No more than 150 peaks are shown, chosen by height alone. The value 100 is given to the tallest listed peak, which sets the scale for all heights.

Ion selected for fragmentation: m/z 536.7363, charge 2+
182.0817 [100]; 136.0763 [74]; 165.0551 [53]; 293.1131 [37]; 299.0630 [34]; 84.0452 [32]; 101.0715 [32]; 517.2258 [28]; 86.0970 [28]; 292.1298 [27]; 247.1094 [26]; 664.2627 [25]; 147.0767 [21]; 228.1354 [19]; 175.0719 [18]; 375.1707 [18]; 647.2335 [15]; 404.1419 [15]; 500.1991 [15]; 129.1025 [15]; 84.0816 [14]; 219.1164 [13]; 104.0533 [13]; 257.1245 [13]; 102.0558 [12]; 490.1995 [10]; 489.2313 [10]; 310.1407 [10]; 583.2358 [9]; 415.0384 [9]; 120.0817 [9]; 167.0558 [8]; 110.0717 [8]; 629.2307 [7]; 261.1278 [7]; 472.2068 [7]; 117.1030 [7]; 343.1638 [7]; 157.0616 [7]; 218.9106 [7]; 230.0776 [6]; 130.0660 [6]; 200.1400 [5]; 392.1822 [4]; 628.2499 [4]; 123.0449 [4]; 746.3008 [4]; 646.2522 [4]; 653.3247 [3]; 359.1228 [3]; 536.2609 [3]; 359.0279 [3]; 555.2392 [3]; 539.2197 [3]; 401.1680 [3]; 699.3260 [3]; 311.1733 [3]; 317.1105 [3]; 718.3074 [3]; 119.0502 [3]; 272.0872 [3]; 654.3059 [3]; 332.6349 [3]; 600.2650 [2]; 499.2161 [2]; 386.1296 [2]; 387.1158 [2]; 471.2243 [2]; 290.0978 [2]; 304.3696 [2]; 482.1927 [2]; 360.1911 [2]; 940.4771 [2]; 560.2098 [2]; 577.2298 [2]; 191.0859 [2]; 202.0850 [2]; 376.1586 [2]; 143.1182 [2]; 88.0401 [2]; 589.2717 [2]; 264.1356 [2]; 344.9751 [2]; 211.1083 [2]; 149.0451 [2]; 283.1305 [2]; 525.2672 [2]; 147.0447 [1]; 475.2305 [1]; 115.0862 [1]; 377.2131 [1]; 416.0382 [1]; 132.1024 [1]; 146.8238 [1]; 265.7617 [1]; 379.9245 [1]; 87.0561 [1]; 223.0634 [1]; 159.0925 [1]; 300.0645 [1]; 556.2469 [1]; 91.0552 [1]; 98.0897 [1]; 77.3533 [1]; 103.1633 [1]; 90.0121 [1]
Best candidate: SSDNIM[+15.9949]VQY, secure, 99%
Mass error: +3.5 ppm
Annotated peaks: 182.0817 = y1 | 136.0763 = Imm-Y | 293.1131 = y2-NH3 | 84.0452 = Imm-Q-NH3 | 101.0715 = Imm-Q | 517.2258 = b5 | 86.0970 = Imm-L/I | 292.1298 = y2-H2O | 247.1094 = internal-M[+15.9949]V | 664.2627 = b6 | 147.0767 = a2 | 228.1354 = internal-NI | 175.0719 = b2 | 375.1707 = internal-NIM[+15.9949] | 647.2335 = b6-NH3 | 404.1419 = b4 | 500.1991 = b5-NH3 | 219.1164 = internal-M[+15.9949]V-CO | 104.0533 = Imm-M | 490.1995 = internal-DNIM[+15.9949] | 489.2313 = a5 | 310.1407 = y2 | 261.1278 = internal-IM[+15.9949] | 343.1638 = internal-DNI | 157.0616 = b2-H2O | 230.0776 = internal-DN | 200.1400 = internal-NI-CO | 392.1822 = y3-NH3 | 746.3008 = b7-NH3 | 646.2522 = b6-H2O | 539.2197 = y4-NH3 | 317.1105 = internal-SDN | 272.0872 = b3-H2O | 600.2650 = b6-CH4SO | 499.2161 = b5-H2O | 386.1296 = b4-H2O | 387.1158 = b4-NH3 | 290.0978 = b3 | 202.0850 = internal-DN-CO | 88.0401 = Imm-D | 87.0561 = Imm-N

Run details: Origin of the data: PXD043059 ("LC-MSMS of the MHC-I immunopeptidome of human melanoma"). Material from Homo sapiens was analysed. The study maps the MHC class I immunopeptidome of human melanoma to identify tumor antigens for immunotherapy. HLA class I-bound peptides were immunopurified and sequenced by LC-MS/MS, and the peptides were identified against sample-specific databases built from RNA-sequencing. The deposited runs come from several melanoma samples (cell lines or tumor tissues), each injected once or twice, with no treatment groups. Sample conditions: extract: MHC class I immunoprecipitated peptides. Proteolytic digestion was not part of the sample preparation. Analysis was carried out on orbitrap.